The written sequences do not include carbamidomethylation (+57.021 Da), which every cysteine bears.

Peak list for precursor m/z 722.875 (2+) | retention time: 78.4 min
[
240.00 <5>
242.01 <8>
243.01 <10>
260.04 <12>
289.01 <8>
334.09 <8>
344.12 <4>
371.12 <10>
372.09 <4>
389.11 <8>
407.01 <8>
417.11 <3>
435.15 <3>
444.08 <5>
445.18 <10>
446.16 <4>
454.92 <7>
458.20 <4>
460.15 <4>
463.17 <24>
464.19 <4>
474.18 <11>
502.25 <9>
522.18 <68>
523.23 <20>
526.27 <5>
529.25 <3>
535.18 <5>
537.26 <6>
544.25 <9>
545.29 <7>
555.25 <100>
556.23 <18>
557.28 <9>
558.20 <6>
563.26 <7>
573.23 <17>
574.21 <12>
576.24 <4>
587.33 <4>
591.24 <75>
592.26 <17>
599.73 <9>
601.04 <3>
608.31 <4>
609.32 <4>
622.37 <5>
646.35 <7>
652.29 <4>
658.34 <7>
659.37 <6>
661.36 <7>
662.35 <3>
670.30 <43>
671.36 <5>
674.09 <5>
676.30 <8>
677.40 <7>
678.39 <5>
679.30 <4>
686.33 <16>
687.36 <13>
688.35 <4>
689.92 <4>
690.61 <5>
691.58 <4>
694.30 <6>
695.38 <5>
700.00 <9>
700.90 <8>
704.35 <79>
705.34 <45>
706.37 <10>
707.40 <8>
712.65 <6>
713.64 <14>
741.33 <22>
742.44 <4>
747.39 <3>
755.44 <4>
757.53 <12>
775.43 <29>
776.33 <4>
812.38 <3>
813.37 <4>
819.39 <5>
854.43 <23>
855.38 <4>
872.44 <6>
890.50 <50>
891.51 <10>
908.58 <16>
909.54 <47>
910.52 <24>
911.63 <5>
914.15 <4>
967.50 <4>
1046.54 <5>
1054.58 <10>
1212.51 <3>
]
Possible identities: {"GAYVSLIADPPADR": 0.99}
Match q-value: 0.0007 | From protein: GNAT superfamily N-acetyltransferase (HNR31_002741, A0A7V9Z8E2) | Residues: 101-114 | Order not shown by the fragments: A2-V4, P11-R14
Peak assignments: 344.12 (y3-NH3), 371.12 (y7 2+), 458.20 (y4), 460.15 (b5-H2O), 537.26 (y5-H2O), 555.25 (y5), 556.23 (y5 isotope), 563.26 (a6), 573.23 (b6-H2O), 591.24 (b6), 592.26 (b6 isotope), 652.29 (y6-H2O), 670.30 (y6), 671.36 (y6 isotope), 686.33 (b7-H2O), 694.30 (y13 2+), 704.35 (b7), 705.34 (b7 isotope), 741.33 (y7), 742.44 (y7 isotope), 747.39 (a8), 775.43 (b8), 776.33 (b8 isotope), 854.43 (y8), 855.38 (y8 isotope), 872.44 (b9-H2O), 890.50 (b9), 891.51 (b9 isotope), 967.50 (y9), 1054.58 (y10)

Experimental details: The sample analysed here came from Thermaerobacillus caldiproteolyticus. Recorded for this sample: strain: 1A02591; material: culture supernatant (secretome); medium: casein medium (0.3% casein, 0.2% yeast extract, artificial seawater, pH 7.5); time: 12 h growth at 55°C; extract: TCA/acetone precipitated proteins, trypsin digest; genome: JAEILW000000000. Proteins were proteolysed with trypsin. MS2 spectra: CID, acquired on LTQ Orbitrap Elite. Fragment m/z values are accurate only to about 0.5.